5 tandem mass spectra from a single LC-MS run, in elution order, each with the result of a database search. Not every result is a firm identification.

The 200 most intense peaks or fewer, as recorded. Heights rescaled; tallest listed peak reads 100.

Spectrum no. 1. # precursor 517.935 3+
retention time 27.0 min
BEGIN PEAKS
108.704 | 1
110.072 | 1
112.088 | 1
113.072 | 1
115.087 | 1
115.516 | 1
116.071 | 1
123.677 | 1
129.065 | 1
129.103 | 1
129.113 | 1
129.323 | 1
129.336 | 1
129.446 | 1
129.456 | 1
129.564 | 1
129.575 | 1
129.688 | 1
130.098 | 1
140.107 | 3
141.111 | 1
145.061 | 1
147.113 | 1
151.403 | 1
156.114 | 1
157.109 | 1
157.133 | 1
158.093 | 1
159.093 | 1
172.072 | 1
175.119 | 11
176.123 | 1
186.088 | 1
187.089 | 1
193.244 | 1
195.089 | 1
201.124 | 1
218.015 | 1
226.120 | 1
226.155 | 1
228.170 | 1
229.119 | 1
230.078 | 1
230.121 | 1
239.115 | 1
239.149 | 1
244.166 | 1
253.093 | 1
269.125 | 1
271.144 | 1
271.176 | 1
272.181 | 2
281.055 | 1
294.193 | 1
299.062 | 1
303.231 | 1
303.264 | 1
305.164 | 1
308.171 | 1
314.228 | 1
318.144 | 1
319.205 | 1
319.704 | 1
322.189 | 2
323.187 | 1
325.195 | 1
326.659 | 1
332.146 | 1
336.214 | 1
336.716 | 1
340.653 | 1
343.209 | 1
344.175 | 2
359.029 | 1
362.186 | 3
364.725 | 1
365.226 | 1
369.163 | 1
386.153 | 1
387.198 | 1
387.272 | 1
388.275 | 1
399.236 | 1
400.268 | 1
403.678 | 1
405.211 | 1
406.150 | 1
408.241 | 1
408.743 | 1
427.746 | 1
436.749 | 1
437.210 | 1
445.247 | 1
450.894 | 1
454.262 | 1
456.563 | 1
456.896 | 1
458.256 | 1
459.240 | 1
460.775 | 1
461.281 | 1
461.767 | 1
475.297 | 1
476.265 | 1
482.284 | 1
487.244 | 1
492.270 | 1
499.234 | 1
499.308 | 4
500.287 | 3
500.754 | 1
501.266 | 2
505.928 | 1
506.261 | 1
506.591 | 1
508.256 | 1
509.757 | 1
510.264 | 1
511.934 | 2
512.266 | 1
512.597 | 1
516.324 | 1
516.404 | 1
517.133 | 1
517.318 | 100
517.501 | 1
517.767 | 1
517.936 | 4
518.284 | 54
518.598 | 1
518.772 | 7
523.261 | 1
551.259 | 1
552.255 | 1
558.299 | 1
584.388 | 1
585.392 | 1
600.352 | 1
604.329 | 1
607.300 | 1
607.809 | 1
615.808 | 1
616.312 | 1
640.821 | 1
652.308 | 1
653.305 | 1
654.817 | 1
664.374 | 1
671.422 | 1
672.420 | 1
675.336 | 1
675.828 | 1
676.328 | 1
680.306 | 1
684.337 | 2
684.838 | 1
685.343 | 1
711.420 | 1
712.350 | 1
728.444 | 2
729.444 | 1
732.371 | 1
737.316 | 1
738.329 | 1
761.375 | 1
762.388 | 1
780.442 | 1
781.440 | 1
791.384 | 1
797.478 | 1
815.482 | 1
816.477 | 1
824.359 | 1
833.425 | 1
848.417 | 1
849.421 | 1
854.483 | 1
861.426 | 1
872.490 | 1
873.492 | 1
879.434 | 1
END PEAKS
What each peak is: y1 (147.113) | y2 (244.166) | y3 (400.268) | y4 (584.388) | y5 (671.422) | y5 2+ (336.214) | y6 (728.444) | y6 2+ (364.725) | y7 (815.482) | y7 2+ (408.241) | y8 (872.490) | y8 2+ (436.749) | y9 2+ (501.266) | y10 2+ (558.299) | y11 2+ (615.808) | y12 2+ (684.337) | y12 3+ (456.563) | b2 (322.189) | b3 (437.210) | b4 (551.259) | b5 (680.306) | b5 2+ (340.653) | b6 (737.316) | b6 2+ (369.163) | b7 (824.359) | b11 2+ (654.817) | y1-H2O (129.103) | y2-H2O (226.155) | y6-NH3 (711.420) | y7-H2O 2+ (399.236) | y8-H2O (854.483) | y8-H2O 2+ (427.746) | y9-H2O 2+ (492.270) | y11-NH3 2+ (607.300) | y12-H2O 2+ (675.336) | y12-NH3 2+ (675.828) | b2-NH3 (305.164) | b5-NH3 2+ (332.146) | b7-H2O 2+ (403.678) | a1 (157.133) | a2 (294.193) | a4 (523.261) | a5 (652.308) | parent-H2O 3+ (511.934) | parent 3+ (517.936) | Imm-H (110.072) | Imm-R-NH3 (112.088) | Imm-R (129.113) | y5 2+ isotope (336.716) | y6 2+ isotope (365.226) | y7 2+ isotope (408.743) | y12 3+ isotope (456.896) | parent-H2O 3+ isotope (512.266) | parent-H2O 3+ 2nd isotope (512.597) | y4 isotope (585.392) | y11 2+ isotope (616.312) | y5 isotope (672.420) | y12-NH3 2+ isotope (676.328) | y12 2+ isotope (684.838) | y12 2+ 2nd isotope (685.343) | y6 isotope (729.444) | y8 isotope (873.492)
What it could be:
1) K[+56.0262]HDNEGSGSK[+56.0262]RPK (confidence 0.85)
2) [+56.0262]-KHDNEGSGSK[+56.0262]RPK (confidence 0.05)
Too few site-determining ions to place the modification firmly.
Molecular formula: C64H106N22O23; Calculated mass: 1550.7801 Da; Bonds covered: 12 of 12; From protein: X-ray repair cross-complementing protein 6 (XRCC6, P12956); Location: 544-556; Residues whose order the peaks leave open: none

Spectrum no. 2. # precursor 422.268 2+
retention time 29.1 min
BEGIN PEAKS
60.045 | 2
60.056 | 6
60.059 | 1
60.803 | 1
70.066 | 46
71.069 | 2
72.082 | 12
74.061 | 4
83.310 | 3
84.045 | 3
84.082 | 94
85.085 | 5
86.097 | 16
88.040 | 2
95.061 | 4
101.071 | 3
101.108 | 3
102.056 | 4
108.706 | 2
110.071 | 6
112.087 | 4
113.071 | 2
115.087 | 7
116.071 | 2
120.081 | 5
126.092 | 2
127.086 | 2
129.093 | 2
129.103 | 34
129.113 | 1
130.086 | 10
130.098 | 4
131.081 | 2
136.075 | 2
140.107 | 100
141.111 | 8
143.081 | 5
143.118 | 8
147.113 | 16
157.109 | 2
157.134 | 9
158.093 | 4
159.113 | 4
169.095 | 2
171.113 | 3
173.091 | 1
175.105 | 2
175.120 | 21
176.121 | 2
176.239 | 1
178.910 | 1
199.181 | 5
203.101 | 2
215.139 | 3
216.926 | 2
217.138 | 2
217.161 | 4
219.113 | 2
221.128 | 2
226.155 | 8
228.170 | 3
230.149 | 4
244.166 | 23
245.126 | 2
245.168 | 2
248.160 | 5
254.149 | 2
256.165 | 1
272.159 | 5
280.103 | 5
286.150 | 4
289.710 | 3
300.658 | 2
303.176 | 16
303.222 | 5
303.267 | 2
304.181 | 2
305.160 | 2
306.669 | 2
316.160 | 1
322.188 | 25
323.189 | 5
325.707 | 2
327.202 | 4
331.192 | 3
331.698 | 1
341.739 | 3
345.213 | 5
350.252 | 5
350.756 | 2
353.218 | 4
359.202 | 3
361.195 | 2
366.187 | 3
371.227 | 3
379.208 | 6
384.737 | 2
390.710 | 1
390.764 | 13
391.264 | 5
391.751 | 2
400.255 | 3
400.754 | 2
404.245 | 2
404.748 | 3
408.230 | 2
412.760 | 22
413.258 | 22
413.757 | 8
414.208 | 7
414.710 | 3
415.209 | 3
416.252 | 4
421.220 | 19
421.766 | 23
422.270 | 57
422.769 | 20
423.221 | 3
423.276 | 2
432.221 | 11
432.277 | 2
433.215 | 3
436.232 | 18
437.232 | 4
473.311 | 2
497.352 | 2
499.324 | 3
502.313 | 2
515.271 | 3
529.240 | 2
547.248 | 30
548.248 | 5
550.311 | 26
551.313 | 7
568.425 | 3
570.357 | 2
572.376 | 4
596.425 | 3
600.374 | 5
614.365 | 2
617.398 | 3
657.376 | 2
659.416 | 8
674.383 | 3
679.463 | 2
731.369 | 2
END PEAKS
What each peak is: y1 (147.113) | y2 (244.166) | y3 (345.213) | y4 (473.311) | y5 (572.376) | y6 (659.416) | b2 (272.159) | b3 (371.227) | b4 (499.324) | b5 (600.374) | y1-H2O (129.103) | y1-NH3 (130.086) | y2-H2O (226.155) | y3-H2O (327.202) | b2-H2O (254.149) | b3-H2O (353.218) | a1 (157.134) | parent-H2O 2+ (413.258) | parent 2+ (422.270) | int SVKT (416.252) | Imm-S (60.045) | Imm-P (70.066) | Imm-V (72.082) | Imm-T (74.061) | Imm-K-NH3 (84.082) | Imm-K (101.108) | Imm-P isotope (71.069) | Imm-K-NH3 isotope (85.085) | y2 isotope (245.168) | parent-H2O 2+ isotope (413.757) | parent 2+ isotope (422.769)
What it could be:
1) K[+56.0262]SVKTPK (confidence 0.75)

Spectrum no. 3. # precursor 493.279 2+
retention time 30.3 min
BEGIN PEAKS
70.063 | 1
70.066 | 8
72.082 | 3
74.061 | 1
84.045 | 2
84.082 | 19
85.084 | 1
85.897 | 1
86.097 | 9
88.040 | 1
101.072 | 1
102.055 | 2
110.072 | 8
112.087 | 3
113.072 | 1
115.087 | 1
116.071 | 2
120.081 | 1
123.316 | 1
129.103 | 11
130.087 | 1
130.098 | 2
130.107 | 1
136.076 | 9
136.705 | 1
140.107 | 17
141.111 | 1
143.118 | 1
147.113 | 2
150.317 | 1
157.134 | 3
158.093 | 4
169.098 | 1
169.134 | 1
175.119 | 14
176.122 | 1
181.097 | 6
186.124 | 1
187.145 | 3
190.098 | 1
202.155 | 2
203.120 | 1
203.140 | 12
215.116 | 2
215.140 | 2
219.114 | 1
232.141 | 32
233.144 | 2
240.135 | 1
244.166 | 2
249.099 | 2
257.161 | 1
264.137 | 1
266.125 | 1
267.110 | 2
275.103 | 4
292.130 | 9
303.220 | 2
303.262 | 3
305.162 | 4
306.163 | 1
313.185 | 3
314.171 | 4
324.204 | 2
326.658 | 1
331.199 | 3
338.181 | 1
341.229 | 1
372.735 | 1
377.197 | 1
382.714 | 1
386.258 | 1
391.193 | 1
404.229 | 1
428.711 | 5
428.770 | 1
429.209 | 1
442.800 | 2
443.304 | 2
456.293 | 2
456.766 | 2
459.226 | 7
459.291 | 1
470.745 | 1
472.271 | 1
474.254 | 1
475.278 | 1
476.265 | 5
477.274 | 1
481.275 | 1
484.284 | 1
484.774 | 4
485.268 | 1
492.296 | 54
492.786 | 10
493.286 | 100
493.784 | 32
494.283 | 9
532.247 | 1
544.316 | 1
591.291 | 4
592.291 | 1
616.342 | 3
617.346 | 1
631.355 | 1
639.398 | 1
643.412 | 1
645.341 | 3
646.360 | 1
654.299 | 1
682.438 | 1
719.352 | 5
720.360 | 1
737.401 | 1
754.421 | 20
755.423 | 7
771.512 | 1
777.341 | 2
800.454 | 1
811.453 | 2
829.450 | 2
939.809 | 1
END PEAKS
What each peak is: y1 (175.119) | y2 (232.141) | y5 (532.247) | y6 (645.341) | b2 (341.229) | b5 (639.398) | b6 (754.421) | b7 (811.453) | y1-NH3 (158.093) | y2-NH3 (215.116) | b2-NH3 (324.204) | b6-NH3 (737.401) | a1 (157.134) | parent-H2O 2+ (484.284) | parent-NH3 2+ (484.774) | Imm-L/I (86.097) | Imm-D (88.040) | Imm-R-NH3 (112.087) | y1 isotope (176.122) | y2 isotope (233.144) | b6 isotope (755.423)
What it could be:
1) K[+56.0262]RLNADGR (confidence 0.80)

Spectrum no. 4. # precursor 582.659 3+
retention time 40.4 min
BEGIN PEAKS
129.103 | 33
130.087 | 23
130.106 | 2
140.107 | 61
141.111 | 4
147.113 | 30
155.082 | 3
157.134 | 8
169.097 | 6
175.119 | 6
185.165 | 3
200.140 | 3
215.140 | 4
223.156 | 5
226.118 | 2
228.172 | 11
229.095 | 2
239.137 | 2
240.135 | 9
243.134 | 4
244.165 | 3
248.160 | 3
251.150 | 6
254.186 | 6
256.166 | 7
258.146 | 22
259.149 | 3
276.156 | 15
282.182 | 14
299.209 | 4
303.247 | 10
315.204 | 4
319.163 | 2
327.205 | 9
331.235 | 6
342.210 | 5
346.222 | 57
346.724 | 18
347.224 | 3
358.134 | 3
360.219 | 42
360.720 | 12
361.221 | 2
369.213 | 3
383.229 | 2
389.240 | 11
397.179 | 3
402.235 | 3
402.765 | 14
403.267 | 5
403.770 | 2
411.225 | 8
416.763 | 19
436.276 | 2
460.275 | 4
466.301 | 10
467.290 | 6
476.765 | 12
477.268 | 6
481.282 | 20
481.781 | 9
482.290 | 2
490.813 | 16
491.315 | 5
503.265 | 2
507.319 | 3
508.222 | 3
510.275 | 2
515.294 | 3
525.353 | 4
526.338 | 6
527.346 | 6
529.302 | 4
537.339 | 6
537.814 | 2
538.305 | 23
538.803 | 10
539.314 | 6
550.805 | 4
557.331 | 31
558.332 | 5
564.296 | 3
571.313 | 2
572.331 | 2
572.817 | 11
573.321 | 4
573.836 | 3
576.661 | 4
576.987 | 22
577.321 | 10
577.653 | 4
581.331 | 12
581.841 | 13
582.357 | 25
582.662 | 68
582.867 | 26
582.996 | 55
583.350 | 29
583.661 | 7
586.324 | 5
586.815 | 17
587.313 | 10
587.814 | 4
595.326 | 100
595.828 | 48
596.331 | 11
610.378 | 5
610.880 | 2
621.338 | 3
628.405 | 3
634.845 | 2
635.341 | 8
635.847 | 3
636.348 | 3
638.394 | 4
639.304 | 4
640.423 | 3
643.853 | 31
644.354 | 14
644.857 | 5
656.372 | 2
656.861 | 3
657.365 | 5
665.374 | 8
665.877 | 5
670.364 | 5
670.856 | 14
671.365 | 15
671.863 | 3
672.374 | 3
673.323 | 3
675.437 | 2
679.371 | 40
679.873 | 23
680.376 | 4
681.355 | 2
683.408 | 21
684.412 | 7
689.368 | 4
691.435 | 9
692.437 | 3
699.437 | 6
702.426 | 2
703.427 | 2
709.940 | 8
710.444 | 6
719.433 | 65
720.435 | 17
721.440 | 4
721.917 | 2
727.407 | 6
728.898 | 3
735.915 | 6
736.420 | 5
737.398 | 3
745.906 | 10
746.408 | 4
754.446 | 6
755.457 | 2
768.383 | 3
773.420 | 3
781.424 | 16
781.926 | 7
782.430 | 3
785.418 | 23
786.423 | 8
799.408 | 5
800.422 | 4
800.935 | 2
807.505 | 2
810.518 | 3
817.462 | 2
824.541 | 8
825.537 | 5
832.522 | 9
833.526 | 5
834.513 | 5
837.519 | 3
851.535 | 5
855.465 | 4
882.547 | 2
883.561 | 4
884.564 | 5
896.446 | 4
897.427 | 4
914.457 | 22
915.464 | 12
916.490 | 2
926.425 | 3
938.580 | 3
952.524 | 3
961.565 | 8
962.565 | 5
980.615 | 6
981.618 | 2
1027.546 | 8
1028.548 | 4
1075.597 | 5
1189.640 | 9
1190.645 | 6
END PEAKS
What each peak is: y1 (147.113) | y2 (276.156) | y3 (389.240) | y4 (460.275) | y5 (557.331) | y6 (671.365) | y7 (785.418) | y8 (914.457) | y9 (1027.546) | y12 2+ (689.368) | y13 2+ (745.906) | y14 2+ (781.424) | b2 (256.166) | b4 (525.353) | b6 (719.433) | b6 2+ (360.219) | b7 (832.522) | b7 2+ (416.763) | b8 (961.565) | b8 2+ (481.282) | b9 (1075.597) | b9 2+ (538.305) | b10 (1189.640) | b10 2+ (595.326) | b11 2+ (643.853) | b12 2+ (679.371) | b13 2+ (735.915) | y1-H2O (129.103) | y1-NH3 (130.087) | y2-H2O (258.146) | y7-NH3 (768.383) | y8-H2O (896.446) | y8-NH3 (897.427) | y13-NH3 2+ (737.398) | b2-NH3 (239.137) | b9-H2O 2+ (529.302) | b10-H2O 2+ (586.324) | b10-NH3 2+ (586.815) | b11-H2O 2+ (634.845) | b11-NH3 2+ (635.341) | b12-H2O 2+ (670.364) | b12-NH3 2+ (670.856) | b13-NH3 2+ (727.407) | a1 (157.134) | a2 (228.172) | a6 (691.435) | parent-H2O 3+ (576.661) | parent-NH3 3+ (576.987) | parent 3+ (582.662) | int PA (169.097) | int LE-CO (215.140) | int HL-CO (223.156) | int NN (229.095) | int LE (243.134) | int HL (251.150) | int PAL (282.182) | int ENN (358.134) | int PALE (411.225) | y1-H2O isotope (130.106) | y2-H2O isotope (259.149) | b6 2+ isotope (360.720) | b6 2+ 2nd isotope (361.221) | b8 2+ isotope (481.781) | b9 2+ isotope (538.803) | y5 isotope (558.332) | parent-NH3 3+ isotope (577.321) | parent-NH3 3+ 2nd isotope (577.653) | parent 3+ isotope (582.996) | b10-NH3 2+ isotope (587.313) | b10-NH3 2+ 2nd isotope (587.814) | b10 2+ isotope (595.828) | b10 2+ 2nd isotope (596.331) | b11-NH3 2+ isotope (635.847) | b11-NH3 2+ 2nd isotope (636.348) | b11 2+ isotope (644.354) | b11 2+ 2nd isotope (644.857) | y6 isotope (672.374) | b12 2+ isotope (679.873) | b12 2+ 2nd isotope (680.376) | a6 isotope (692.437) | b6 isotope (720.435) | b6 2nd isotope (721.440) | b13 2+ isotope (736.420) | y13 2+ isotope (746.408) | y14 2+ isotope (781.926) | y14 2+ 2nd isotope (782.430) | y7 isotope (786.423) | b7 isotope (833.526) | y8 isotope (915.464) | b8 isotope (962.565) | y9 isotope (1028.548) | b10 isotope (1190.645)
What it could be:
1) K[+56.0262]AIRGHLENNPALEK (confidence 0.85)
Molecular formula: C76H128N24O23; Calculated mass: 1744.9584 Da; Bonds covered: 13 of 14; Residues whose order the peaks leave open: G5-H6

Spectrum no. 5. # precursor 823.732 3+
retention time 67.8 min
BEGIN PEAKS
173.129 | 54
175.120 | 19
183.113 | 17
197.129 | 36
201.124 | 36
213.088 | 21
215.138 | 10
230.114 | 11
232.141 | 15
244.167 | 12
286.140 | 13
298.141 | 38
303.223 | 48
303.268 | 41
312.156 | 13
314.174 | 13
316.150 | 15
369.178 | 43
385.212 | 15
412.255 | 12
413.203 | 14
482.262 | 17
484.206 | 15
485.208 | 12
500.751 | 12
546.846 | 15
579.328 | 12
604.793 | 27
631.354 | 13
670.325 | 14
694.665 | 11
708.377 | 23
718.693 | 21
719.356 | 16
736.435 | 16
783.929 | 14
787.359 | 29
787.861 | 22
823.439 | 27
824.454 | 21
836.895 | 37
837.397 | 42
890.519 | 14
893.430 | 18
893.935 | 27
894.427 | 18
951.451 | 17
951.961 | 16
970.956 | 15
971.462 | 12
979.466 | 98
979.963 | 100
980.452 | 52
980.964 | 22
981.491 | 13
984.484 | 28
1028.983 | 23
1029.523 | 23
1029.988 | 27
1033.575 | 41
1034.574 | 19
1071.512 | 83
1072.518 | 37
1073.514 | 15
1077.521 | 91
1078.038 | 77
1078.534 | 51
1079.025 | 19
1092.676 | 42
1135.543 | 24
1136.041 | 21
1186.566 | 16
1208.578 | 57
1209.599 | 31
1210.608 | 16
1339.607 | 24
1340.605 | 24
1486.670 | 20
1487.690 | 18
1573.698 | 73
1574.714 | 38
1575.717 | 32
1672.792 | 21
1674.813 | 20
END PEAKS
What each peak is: y1 (175.120) | y2 (232.141) | y4 (579.328) | y5 (708.377) | y6 (837.397) | y7 (984.484) | y8 (1071.512) | y9 (1208.578) | y9 2+ (604.793) | y10 (1339.607) | y11 (1486.670) | y12 (1573.698) | y12 2+ (787.359) | y13 (1672.792) | y13 2+ (836.895) | y14 2+ (893.430) | y16 2+ (979.466) | y17 2+ (1028.983) | y18 2+ (1077.521) | b2 (201.124) | b3 (316.150) | b4 (413.203) | y16-NH3 2+ (970.956) | b2-H2O (183.113) | b3-H2O (298.141) | a2 (173.129) | a4 (385.212) | int PV (197.129) | int DP (213.088) | int GDI (286.140) | int DPV (312.156) | int EK[+56.0262] (314.174) | int DPVG (369.178) | int PVGDI (482.262) | y12 2+ isotope (787.861) | y14 2+ isotope (893.935) | y16-NH3 2+ isotope (971.462) | y16 2+ isotope (979.963) | y8 isotope (1072.518) | y8 2nd isotope (1073.514) | y10 isotope (1340.605) | y12 isotope (1574.714) | y12 2nd isotope (1575.717)
What it could be:
1) VTDPVGDIVSFMHSFEEK[+56.0262]YGR (confidence 0.85)
Molecular formula: C111H165N27O35S; Calculated mass: 2468.1682 Da; Bonds covered: 17 of 20; From protein: FAS-associated factor 2 (FAF2, Q96CS3); Location: 129-149; Residues whose order the peaks leave open: V1-T2, G6-D7, K18-Y19

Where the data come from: Derived from Homo sapiens. Recorded for this sample: strain: U2OS; material: cells (histone gel bands from total extract). Enzymatic digestion was performed using trypsin. Which instrument and fragmentation? Q Exactive HF and HCD.